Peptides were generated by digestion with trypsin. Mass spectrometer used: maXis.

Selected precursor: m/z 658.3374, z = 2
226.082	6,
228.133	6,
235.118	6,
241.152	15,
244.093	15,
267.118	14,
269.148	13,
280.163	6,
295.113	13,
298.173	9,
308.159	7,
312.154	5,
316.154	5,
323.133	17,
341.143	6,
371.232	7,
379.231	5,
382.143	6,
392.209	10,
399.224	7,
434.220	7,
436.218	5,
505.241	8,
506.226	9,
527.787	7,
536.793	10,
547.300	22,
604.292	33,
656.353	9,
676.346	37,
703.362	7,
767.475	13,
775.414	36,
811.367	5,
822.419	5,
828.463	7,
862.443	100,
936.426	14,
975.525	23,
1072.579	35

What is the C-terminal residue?
Arginine, R.

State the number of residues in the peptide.
Residues: 11.

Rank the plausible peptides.
1. ENPLSVELMQR	secure

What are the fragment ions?
  862.443 y7
  676.346 y5
  775.414 y6
  1072.579 y9
  975.525 y8
  547.300 y4
  323.133 b3-H2O
  244.093 b2
  536.793 y9²⁺
  298.173 PLS internal
  527.787 y9-H2O²⁺
  434.220 y3
  341.143 b3
  280.163 PLS-H2O internal
  226.082 b2-H2O
  436.218 b4-H2O

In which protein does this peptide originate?
Protein ALTERED SEED GERMINATION 2 (ASG2, Q94BQ3), residues 728 to 738; the same sequence is also encoded elsewhere (other genes: 2).

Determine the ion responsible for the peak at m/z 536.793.
The peak at m/z 536.793 is the ion y9²⁺, which here means the last 9 residues (PLSVELMQR), charge 2+.

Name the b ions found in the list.
b2 and b3.

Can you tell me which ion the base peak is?
m/z 862.443 is due to y7, that is, the last 7 residues (SVELMQR), charge 1+.